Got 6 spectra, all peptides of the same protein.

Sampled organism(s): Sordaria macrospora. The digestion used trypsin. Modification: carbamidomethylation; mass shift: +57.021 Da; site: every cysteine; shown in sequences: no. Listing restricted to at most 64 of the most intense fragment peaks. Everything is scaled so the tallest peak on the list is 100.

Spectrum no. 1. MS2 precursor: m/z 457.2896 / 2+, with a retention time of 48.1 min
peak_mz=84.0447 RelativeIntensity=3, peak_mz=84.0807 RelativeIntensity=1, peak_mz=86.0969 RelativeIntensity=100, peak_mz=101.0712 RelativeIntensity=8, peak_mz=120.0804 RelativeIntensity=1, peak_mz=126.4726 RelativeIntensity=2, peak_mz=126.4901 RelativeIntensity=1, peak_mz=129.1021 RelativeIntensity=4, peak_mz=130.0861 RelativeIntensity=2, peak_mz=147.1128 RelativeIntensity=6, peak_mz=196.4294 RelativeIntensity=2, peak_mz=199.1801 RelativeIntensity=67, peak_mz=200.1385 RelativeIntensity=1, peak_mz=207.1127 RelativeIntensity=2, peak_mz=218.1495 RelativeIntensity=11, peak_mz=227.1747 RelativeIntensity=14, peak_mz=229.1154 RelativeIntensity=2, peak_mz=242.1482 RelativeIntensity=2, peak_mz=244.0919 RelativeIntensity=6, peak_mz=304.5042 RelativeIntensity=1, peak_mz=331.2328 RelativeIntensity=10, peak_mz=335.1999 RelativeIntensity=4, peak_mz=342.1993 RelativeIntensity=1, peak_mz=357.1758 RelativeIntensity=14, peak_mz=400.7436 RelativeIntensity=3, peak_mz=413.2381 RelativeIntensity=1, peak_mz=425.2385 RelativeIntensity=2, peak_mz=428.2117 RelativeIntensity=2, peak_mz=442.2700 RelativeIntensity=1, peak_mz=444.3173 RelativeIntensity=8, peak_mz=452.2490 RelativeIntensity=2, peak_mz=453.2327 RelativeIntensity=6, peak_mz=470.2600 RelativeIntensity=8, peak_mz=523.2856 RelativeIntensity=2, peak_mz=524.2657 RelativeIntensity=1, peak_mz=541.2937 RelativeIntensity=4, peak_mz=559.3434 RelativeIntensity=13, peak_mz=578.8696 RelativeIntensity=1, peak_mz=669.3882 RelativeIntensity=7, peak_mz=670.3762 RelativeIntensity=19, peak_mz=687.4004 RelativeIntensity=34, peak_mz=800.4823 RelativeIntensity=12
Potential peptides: {"LLQDILAK": 0.99}
Ion assignments: y1 147.1128; y2 218.1495; y3 331.2328; y4 444.3173; y5 559.3434; y6 687.4004; y7 800.4823; y7^2 400.7436; b2 227.1747; b4 470.2600; y1-H2O 129.1021; y1-NH3 130.0861; y2-H2O 200.1385; y6-H2O 669.3882; y6-NH3 670.3762; y6-H2O^2 335.1999; b4-H2O 452.2490; b4-NH3 453.2327; a2 199.1801; int. DI 229.1154; int. LQ 242.1482; int. QD 244.0919; int. DIL 342.1993; int. LQD 357.1758; int. DILA 413.2381; Imm-Q-NH3 84.0447; Imm-K-NH3 84.0807; Imm-L/I 86.0969; Imm-Q 101.0712

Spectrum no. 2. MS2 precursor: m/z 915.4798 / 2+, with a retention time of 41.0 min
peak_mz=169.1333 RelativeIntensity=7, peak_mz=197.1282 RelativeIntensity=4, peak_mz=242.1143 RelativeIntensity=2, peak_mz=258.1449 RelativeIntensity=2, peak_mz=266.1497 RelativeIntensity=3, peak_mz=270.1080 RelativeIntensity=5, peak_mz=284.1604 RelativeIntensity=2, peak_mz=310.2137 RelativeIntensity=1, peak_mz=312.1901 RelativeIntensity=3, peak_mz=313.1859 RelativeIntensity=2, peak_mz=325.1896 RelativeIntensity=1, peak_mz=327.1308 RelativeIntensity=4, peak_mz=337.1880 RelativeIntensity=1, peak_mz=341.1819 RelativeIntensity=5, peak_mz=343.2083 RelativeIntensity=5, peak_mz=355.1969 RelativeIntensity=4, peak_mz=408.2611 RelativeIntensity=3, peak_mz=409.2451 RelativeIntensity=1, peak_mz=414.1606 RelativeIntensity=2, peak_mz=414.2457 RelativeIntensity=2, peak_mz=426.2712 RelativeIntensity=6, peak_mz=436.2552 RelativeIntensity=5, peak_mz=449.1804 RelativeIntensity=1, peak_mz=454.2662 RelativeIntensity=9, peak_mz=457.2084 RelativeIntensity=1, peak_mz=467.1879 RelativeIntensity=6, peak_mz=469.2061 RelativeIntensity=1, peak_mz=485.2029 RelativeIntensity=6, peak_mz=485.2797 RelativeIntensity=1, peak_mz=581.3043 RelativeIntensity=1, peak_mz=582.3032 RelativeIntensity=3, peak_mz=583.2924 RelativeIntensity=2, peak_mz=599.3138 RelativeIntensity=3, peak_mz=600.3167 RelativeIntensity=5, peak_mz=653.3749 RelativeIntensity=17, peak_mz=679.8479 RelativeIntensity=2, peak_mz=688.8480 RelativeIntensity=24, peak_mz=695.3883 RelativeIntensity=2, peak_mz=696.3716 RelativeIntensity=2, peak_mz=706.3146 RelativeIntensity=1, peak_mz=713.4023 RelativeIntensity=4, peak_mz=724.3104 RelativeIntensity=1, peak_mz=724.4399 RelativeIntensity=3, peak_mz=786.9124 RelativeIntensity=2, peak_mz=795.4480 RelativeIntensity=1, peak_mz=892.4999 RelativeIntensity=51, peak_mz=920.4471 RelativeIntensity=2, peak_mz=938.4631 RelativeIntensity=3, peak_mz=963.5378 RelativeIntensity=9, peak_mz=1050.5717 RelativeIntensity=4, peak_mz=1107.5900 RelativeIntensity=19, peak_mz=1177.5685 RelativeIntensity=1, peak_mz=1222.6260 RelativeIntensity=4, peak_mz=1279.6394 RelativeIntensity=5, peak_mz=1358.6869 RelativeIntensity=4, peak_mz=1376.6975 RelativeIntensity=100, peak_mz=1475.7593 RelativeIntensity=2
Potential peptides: {"LGSPVPGDGSAPAAPAAAPAR": 0.99}
Ion assignments: y3 343.2083; y4 414.2457; y5 485.2797; y7 653.3749; y9 795.4480; y10 892.4999; y11 963.5378; y12 1050.5717; y13 1107.5900; y14 1222.6260; y15 1279.6394; y16 1376.6975; y16^2 688.8480; y17 1475.7593; y18^2 786.9124; b3 258.1449; b4 355.1969; b5 454.2662; b11 938.4631; y16-H2O 1358.6869; y16-H2O^2 679.8479; b4-H2O 337.1880; b5-H2O 436.2552; b11-H2O 920.4471; a5 426.2712; int. PV-CO 169.1333; int. PV 197.1282; int. GSP 242.1143; int. SPV-H2O 266.1497; int. PGD 270.1080; int. SPV 284.1604; int. PGDG 327.1308; int. GSPV 341.1819; int. PGDGS 414.1606; int. PGDGSA 485.2029

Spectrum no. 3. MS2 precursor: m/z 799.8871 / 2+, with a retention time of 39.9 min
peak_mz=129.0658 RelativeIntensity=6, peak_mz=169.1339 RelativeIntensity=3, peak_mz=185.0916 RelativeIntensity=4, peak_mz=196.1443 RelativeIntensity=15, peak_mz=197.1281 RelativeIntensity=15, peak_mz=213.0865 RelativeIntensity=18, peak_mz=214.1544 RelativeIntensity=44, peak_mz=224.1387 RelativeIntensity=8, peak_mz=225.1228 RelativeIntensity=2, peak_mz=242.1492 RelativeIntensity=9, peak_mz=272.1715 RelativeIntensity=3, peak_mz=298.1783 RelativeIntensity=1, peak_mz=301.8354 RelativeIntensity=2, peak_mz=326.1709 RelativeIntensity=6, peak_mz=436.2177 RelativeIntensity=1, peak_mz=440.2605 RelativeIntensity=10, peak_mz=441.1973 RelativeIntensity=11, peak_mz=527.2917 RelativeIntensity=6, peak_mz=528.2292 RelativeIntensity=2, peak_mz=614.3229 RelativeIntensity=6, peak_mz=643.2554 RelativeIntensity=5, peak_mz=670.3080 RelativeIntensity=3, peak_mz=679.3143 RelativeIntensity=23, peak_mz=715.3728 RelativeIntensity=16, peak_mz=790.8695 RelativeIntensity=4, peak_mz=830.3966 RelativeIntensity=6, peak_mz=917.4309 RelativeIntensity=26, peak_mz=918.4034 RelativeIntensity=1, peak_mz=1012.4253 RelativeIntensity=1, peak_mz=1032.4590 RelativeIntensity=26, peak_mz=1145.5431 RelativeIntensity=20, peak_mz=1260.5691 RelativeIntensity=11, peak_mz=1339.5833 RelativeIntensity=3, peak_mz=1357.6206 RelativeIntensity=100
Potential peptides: {"QIPDLDSDTSSPAPR": 0.99}
Ion assignments: y2 272.1715; y4 440.2605; y5 527.2917; y6 614.3229; y7 715.3728; y8 830.3966; y9 917.4309; y10 1032.4590; y11 1145.5431; y12 1260.5691; y13 1357.6206; y13^2 679.3143; b2 242.1492; y13-H2O^2 670.3080; b2-H2O 224.1387; b2-NH3 225.1228; b4-H2O 436.2177; a2 214.1544; int. SP 185.0916; int. PD 213.0865; int. IPD 326.1709; int. PDLD 441.1973; int. PDLDS 528.2292; int. PDLDSD 643.2554

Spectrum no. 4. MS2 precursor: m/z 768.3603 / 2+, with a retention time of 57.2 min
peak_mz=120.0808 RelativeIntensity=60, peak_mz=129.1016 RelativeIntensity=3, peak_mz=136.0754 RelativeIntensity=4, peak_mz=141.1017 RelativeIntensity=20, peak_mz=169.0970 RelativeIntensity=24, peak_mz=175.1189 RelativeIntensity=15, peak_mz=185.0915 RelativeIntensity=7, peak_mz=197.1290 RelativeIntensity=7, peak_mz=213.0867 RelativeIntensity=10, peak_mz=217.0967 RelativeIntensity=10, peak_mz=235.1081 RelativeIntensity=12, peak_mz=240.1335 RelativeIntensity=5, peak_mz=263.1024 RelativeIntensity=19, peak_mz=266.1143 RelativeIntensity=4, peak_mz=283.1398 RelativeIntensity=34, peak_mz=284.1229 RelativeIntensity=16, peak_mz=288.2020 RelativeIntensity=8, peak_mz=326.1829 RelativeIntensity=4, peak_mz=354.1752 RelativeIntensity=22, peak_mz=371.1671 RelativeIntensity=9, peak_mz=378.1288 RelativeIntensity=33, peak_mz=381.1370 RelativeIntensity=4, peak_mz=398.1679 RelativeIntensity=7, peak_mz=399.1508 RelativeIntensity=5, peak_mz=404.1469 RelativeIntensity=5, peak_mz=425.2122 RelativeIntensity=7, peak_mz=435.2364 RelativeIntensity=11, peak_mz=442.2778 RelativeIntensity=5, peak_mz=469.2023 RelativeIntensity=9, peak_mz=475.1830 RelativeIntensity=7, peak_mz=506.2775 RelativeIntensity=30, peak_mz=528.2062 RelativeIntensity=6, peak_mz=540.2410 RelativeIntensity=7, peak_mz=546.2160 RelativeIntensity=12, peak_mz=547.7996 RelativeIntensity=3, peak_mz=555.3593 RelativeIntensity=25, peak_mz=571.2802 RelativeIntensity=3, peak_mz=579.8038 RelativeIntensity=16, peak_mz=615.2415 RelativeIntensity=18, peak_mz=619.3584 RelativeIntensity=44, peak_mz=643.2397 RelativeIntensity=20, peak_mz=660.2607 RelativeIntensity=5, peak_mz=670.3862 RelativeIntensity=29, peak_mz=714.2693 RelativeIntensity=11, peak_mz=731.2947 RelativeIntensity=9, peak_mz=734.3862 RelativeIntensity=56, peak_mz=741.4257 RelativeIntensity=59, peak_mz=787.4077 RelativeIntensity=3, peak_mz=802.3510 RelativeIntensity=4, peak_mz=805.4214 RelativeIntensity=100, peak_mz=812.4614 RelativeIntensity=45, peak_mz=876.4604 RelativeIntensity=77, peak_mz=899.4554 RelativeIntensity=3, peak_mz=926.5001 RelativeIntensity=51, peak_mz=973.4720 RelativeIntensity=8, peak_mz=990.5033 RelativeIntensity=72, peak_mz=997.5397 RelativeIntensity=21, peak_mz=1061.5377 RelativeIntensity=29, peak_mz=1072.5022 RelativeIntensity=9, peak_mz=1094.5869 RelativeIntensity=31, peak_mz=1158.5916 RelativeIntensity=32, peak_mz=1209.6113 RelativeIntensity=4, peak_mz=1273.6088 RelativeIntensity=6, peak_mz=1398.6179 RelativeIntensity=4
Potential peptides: {"FDDPANAADLAM[+15.9949]IR": 0.99}
Ion assignments: y1 175.1189; y2 288.2020; y3 435.2364; y4 506.2775; y5 619.3584; y6 734.3862; y7 805.4214; y8 876.4604; y9 990.5033; y10 1061.5377; y11 1158.5916; y11^2 579.8038; y12 1273.6088; b2 263.1024; b3 378.1288; b4 475.1830; b5 546.2160; b6 660.2607; b7 731.2947; y4-CH4SO 442.2778; y5-CH4SO 555.3593; y6-CH4SO 670.3862; y7-CH4SO 741.4257; y7-H2O 787.4077; y8-CH4SO 812.4614; y9-CH4SO 926.5001; y9-NH3 973.4720; y10-CH4SO 997.5397; y11-CH4SO 1094.5869; y11-CH4SO^2 547.7996; y11-NH3^2 571.2802; b5-H2O 528.2062; b6-NH3 643.2397; b7-NH3 714.2693; a2 235.1081; int. PA-CO 141.1017; int. PA 169.0970; int. DP-CO 185.0915; int. DP 213.0867; int. PAN 283.1398; int. DPA 284.1229; int. PANA 354.1752; int. DPAN 398.1679; int. DDPA 399.1508; int. PANAA 425.2122; int. PANAAD 540.2410; Imm-F 120.0808

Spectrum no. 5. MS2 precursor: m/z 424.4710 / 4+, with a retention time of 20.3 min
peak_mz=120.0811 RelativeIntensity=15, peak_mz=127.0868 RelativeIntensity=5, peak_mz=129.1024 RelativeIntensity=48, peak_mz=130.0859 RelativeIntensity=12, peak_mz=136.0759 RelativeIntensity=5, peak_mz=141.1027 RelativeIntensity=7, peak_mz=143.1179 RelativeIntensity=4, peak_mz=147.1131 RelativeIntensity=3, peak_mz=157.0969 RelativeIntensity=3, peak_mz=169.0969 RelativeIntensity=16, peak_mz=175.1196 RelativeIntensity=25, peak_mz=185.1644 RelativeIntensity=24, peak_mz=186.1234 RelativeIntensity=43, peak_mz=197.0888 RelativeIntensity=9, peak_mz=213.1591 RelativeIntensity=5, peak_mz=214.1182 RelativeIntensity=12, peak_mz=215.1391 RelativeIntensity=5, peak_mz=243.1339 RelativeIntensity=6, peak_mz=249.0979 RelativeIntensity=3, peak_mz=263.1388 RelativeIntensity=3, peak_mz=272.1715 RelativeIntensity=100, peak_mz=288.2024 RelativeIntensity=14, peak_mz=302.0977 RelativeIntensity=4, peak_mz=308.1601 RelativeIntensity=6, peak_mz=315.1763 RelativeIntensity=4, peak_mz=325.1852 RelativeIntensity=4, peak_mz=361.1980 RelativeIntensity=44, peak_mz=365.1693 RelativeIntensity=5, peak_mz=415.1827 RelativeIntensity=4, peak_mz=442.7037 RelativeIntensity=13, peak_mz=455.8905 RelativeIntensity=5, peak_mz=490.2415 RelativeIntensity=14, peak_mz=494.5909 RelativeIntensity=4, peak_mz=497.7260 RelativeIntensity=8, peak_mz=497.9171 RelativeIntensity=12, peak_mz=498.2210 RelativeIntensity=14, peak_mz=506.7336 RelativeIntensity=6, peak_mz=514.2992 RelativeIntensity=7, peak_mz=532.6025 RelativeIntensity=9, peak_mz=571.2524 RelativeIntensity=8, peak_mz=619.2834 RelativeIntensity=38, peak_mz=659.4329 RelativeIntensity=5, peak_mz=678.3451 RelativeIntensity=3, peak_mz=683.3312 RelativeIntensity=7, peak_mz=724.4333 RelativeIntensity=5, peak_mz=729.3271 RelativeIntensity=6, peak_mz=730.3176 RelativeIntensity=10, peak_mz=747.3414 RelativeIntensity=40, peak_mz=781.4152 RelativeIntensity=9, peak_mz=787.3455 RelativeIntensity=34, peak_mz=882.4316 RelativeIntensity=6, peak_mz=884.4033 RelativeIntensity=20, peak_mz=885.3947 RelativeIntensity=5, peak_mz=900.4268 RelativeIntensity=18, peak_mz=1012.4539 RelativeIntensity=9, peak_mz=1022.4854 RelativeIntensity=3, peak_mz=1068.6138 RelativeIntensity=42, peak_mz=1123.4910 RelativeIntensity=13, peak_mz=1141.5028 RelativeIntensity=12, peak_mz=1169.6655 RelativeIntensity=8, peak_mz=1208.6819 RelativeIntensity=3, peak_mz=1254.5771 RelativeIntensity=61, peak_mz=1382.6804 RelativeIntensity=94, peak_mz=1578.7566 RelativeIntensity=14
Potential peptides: {"VNVKLEQHQEEWR": 0.99}
Ion assignments: y1 175.1196; y2 361.1980; y3 490.2415; y4 619.2834; y5 747.3414; y6 884.4033; y6^2 442.7037; y7 1012.4539; y7^2 506.7336; y8 1141.5028; y8^2 571.2524; y9 1254.5771; y10 1382.6804; y11^3 494.5909; y12^3 532.6025; b2 214.1182; y5-H2O 729.3271; y5-NH3 730.3176; y5-H2O^2 365.1693; y7-H2O^2 497.7260; y7-NH3^2 498.2210; y8-H2O 1123.4910; y10-NH3^2 683.3312; y12-NH3 1578.7566; a2 186.1234; int. LE-CO 215.1391; int. LE 243.1339

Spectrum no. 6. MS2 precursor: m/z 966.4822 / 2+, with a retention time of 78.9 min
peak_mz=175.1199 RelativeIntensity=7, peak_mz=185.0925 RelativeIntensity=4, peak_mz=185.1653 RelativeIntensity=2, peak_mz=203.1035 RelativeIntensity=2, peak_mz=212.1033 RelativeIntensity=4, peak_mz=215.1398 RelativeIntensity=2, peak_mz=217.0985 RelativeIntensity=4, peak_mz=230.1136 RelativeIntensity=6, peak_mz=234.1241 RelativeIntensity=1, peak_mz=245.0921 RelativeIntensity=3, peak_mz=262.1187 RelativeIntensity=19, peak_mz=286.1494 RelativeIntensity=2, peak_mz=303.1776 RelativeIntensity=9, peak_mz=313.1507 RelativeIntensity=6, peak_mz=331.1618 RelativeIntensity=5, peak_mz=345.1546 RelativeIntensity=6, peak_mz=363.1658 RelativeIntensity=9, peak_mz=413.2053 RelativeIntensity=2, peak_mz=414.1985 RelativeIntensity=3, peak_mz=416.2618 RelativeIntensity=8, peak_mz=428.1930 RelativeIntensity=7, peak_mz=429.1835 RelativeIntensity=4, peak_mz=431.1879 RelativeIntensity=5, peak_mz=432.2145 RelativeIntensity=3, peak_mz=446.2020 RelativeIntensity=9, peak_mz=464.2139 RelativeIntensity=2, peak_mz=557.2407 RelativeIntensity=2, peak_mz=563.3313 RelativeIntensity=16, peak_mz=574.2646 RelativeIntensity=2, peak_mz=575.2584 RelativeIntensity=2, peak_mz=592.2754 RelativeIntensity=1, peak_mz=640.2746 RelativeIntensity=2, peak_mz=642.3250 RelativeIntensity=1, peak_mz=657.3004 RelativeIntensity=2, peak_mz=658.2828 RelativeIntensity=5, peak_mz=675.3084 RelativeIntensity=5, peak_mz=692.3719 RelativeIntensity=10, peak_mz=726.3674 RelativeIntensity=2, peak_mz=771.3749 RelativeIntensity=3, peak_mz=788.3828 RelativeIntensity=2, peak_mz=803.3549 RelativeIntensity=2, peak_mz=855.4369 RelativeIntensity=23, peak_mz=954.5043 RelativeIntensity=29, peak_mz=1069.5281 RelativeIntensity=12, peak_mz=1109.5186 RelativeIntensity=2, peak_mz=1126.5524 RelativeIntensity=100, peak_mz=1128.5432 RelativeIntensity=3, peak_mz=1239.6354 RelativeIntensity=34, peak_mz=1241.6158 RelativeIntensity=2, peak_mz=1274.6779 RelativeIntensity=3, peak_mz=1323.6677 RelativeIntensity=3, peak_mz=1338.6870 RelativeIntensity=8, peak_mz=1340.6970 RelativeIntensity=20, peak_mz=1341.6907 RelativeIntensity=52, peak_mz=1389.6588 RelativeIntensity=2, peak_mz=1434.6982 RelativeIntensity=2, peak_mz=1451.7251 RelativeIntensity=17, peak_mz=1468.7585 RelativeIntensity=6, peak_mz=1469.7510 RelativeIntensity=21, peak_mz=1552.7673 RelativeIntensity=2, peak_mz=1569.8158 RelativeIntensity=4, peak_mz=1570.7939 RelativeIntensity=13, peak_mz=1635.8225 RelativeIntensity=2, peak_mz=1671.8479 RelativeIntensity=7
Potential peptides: {"FNTTQTIGDVYEFIQR": 0.99}
Ion assignments: y1 175.1199; y2 303.1776; y3 416.2618; y4 563.3313; y5 692.3719; y6 855.4369; y7 954.5043; y8 1069.5281; y9 1126.5524; y10 1239.6354; y11 1340.6970; y12 1468.7585; b2 262.1187; b3 363.1658; b4 464.2139; b5 592.2754; y2-NH3 286.1494; y9-NH3 1109.5186; y11-NH3 1323.6677; y12-NH3 1451.7251; y12-NH3^2 726.3674; y13-NH3 1552.7673; b2-NH3 245.0921; b3-H2O 345.1546; b4-H2O 446.2020; b5-H2O 574.2646; b6-H2O 675.3084; a2 234.1241; int. TT-H2O 185.0925; int. TT 203.1035; int. TQ-H2O 212.1033; int. TI 215.1398; int. TQ 230.1136; int. TTQ-H2O 313.1507; int. TTQ 331.1618

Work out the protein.
UBX domain-containing protein 1 (SMACR_03176, A0A8S8ZYP6).

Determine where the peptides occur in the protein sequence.
LLQDILAK (156-163), QIPDLDSDTSSPAPR (207-221), FDDPANAADLAMIR (249-262), VNVKLEQHQEEWR (279-291), LGSPVPGDGSAPAAPAAAPAR (307-327), FNTTQTIGDVYEFIQR (370-385).

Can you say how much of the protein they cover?
Residues covered: 87; residues in the protein: 430; coverage: 20%.